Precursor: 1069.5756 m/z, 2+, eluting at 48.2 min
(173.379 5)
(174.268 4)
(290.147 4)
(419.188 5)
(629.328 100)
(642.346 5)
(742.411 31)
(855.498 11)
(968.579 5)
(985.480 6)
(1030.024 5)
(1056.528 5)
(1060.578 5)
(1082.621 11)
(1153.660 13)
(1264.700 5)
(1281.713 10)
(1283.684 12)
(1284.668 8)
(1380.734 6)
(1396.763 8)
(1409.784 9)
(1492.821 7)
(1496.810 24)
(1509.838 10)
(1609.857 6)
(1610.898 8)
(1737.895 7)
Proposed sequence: SLAEQLSQQANLLLPLEDR 99%
Modifications: none
Monoisotopic mass: 2137.1379 Da
Mass error: -0.6 ppm
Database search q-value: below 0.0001
From protein: Chromosome partition protein Smc (smc1, A0A0D8FW87)
Position in protein: 800-818
Observed mass: 2137.137 Da
Order not shown by the fragments: S1-L6, P15-L16, D18-R19
Marked peaks: {"629.328": "y5", "742.411": "y6", "1496.810": "y13", "1153.660": "y10", "1283.684": "b12", "855.498": "y7", "1082.621": "y9", "1281.713": "y11", "1509.838": "b14", "1409.784": "y12", "1396.763": "b13", "1492.821": "b14-NH3", "985.480": "b9", "968.579": "y8", "419.188": "y3", "642.346": "b6", "1264.700": "y11-NH3", "1056.528": "b10", "1060.578": "parent-H2O^2+", "290.147": "y2"}

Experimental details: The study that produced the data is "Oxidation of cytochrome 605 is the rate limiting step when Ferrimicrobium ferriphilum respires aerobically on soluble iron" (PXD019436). This one is from Ferrimicrobium acidiphilum DSM 19497. Conditions of this sample: strain: DSM 19497; material: cells. Protein digestion was performed with trypsin. How were the spectra acquired? On Orbitrap Fusion, using HCD.